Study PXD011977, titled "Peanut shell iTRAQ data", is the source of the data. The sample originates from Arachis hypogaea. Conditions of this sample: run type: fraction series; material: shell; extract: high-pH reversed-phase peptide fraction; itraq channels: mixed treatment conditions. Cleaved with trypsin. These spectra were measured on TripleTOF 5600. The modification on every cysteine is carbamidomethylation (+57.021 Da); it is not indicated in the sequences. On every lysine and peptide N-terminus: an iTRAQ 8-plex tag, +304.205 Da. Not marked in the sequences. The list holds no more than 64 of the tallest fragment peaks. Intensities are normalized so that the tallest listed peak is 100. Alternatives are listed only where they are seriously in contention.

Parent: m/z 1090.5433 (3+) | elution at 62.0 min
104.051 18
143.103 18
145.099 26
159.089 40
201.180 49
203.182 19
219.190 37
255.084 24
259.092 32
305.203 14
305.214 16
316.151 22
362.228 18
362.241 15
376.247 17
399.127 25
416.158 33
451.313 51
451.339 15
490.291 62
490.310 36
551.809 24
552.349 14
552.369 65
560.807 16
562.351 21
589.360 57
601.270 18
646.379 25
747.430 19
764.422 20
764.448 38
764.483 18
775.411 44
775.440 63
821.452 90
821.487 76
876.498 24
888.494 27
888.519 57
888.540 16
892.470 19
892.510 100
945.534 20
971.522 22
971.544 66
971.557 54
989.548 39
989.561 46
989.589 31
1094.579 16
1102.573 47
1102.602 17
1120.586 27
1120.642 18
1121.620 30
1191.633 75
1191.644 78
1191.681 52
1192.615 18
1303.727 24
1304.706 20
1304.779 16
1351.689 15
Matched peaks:
- 451.31: y1 +K
- 552.37: y2 +T
- 764.45: y4 +PD
- 821.45: y5 +G
- 892.51: y6 +A
- 1351.69: y10
- 362.23: b1 +G
- 490.29: b2 +Q
- 589.36: b3 +V
- 646.38: b4 +G
- 775.41: b5 +E
- 888.52: b6 +L
- 989.56: b7 +T
- 1120.59: b8 +M
- 1191.63: b9 +A
- 1304.71: b10 +L
- 747.43: y4-NH3
- 971.54: b7-H2O
- 1102.57: b8-H2O
- 316.15: LSD internal
- 416.16: WND internal
- 104.05: imm(M)
- 159.09: imm(W)
- 305.21: tag ion
Sequences that fit:
  GQVGELTMALSDLLWNDMVAGPDTK [0.99]
Chemical formula: C129[13C]14H233N35[15N]2O45S2
Theoretical neutral mass: 3268.6933 Da
Precursor mass error: -26.1 ppm
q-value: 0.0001
From protein: aminodeoxychorismate lyase (Ahy_B08g092532, A0A444Y468)